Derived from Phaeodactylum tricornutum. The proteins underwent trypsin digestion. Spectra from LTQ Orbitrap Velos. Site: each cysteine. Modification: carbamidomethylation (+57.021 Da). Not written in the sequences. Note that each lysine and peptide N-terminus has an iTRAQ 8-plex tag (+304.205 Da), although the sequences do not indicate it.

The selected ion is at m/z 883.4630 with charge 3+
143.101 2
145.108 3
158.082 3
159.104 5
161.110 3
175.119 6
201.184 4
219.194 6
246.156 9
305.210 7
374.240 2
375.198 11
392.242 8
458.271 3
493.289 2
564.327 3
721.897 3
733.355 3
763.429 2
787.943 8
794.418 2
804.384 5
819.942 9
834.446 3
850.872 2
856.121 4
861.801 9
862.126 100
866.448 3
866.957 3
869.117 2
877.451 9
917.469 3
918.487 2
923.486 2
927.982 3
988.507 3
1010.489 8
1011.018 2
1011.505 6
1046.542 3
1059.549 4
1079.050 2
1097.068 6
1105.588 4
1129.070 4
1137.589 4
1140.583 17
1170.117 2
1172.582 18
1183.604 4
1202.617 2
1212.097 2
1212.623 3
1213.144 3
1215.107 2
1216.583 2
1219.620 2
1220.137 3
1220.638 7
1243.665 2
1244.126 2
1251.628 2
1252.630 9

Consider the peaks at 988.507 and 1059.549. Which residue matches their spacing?
Measured gap 71.042 versus residue mass 71.037: a match to alanine (A).

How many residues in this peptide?
It contains 20 residues.

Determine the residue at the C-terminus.
Arginine (R)

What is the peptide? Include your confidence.
STATETDKM(+15.99)AALATAADEAR 99%

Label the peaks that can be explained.
175.12  y1
246.16  y2
375.20  y3
733.36  y7
804.38  y8
917.47  y9
988.51  y10
1059.55  y11
819.94  y13++
877.45  y14++
927.98  y15++
1129.07  y19++
392.24  b1
493.29  b2
564.33  b3
794.42  b5
1010.49  b7
721.90  b8++
866.45  b11++
1137.59  b17++
787.94  y13-CH4SO++
1097.07  y19-CH4SO++
862.13  p-CH4SO+++
305.21  cleaved tag
866.96  b11++ 13C

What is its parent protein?
Transketolase (PTTT1_LOCUS46362, A0A8J9SVE5), residues 8 to 27.

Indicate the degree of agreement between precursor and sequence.
Error in ppm: +3.3 (calculated m/z 883.4601).